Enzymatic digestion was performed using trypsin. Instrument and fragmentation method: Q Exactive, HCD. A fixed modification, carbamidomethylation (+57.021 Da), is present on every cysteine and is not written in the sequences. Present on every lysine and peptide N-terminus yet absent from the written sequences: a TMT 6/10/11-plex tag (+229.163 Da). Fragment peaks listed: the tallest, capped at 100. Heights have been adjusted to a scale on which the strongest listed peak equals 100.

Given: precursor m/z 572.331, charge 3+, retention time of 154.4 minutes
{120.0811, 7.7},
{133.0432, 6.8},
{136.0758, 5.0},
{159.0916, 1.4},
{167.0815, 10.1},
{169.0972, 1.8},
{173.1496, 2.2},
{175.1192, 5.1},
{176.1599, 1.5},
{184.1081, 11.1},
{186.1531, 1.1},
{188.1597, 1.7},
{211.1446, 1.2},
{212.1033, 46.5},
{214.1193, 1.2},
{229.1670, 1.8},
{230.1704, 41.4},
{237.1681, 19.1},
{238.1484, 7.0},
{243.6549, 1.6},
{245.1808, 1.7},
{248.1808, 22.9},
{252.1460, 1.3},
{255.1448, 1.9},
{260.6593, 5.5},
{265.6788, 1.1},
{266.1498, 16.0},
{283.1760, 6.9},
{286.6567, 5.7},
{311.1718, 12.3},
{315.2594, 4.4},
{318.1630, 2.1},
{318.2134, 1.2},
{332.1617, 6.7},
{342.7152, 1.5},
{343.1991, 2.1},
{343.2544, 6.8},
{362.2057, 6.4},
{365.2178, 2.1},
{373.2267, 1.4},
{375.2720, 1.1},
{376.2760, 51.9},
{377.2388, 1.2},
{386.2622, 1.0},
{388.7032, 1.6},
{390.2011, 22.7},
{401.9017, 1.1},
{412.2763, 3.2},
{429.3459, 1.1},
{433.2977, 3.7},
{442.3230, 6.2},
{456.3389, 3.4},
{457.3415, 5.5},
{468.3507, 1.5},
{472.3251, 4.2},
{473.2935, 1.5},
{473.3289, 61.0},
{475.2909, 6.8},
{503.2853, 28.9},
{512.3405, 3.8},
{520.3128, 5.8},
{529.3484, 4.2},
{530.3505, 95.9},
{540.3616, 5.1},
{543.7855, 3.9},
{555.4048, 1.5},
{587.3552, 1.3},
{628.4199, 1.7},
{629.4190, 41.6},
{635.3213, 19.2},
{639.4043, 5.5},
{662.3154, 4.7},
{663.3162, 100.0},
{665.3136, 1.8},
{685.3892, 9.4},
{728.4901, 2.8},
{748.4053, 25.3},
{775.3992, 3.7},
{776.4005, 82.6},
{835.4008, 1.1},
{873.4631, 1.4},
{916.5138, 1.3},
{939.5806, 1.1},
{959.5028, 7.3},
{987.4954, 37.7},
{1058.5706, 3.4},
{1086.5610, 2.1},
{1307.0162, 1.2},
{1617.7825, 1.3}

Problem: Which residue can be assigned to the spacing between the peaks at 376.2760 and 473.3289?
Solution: Peak-to-peak difference 97.0529; matches proline (P), residue mass 97.0528.

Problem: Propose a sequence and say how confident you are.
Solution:
1) CLCLPNVVGPK 99%

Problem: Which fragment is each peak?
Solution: 133.0432 imm. C(cam) | 184.1081 internal PN-CO | 211.1446 internal LP | 212.1033 internal PN | 214.1193 internal NV | 230.1704 intact tag | 237.1681 y2^2 | 265.6788 y3^2 | 311.1718 internal PNV | 362.2057 a1 | 376.2760 y1 | 390.2011 b1 | 473.3289 y2 | 475.2909 a2 | 503.2853 b2 | 512.3405 y3-H2O | 530.3505 y3 | 629.4190 y4 | 635.3213 a3 | 663.3162 b3 | 728.4901 y5 | 748.4053 a4 | 776.4005 b4 | 939.5806 y7 | 959.5028 a6 | 987.4954 b6 | 1058.5706 a7 | 1086.5610 b7

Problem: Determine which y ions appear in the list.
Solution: y1, y2, y3, y4, y5 and y7.

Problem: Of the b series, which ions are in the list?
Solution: b1, b2, b3, b4, b6 and b7.

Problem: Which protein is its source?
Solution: Laminin subunit beta-3 (LAMB3, Q13751), residues 451 to 461.

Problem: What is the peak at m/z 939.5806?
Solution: The m/z 939.5806 peak is y7, meaning the last 7 residues (PNVVGPK), charge 1+.